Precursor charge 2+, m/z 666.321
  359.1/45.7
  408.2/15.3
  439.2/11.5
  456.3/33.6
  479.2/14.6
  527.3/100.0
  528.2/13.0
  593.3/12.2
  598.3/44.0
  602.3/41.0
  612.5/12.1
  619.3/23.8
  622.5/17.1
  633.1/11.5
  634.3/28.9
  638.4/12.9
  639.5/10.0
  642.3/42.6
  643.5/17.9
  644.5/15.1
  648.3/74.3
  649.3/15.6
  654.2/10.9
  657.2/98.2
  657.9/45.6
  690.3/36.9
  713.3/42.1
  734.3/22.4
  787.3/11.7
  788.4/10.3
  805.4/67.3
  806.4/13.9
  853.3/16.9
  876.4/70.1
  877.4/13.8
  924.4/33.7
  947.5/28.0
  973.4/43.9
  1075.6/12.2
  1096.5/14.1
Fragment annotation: y3 359.1 | y5 527.3 | y6 598.3 | y7 713.3 | y8 876.4 | y9 947.5 | y10 1075.6 | y11²⁺ 602.3 | b5 456.3 | b6 619.3 | b7 734.3 | b8 805.4 | b10 973.4 | b5-NH3 439.2 | b8-H2O 787.3 | precursor-H2O²⁺ 657.2 | y5 M+1 528.2 | b8 M+1 806.4 | y8 M+1 877.4
Rank 1: GAQQAYDAPAPSR (confident)
Mods: none; Monoisotopic mass: 1330.6266 Da; Matched intensity: 61%; Bonds covered: 8 of 12; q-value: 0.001; Order not shown by the fragments: G1-A2, P9-A10, P11-R13

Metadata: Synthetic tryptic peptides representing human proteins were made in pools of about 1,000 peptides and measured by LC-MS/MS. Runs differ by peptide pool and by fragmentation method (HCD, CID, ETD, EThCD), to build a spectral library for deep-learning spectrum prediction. Experimental condition: run type: standard; material: synthetic tryptic peptide pool. Run on Orbitrap Fusion ETD, fragmented with CID. Low-resolution MS/MS; allow 0.5 m/z on fragment masses. Material: synthetic peptides.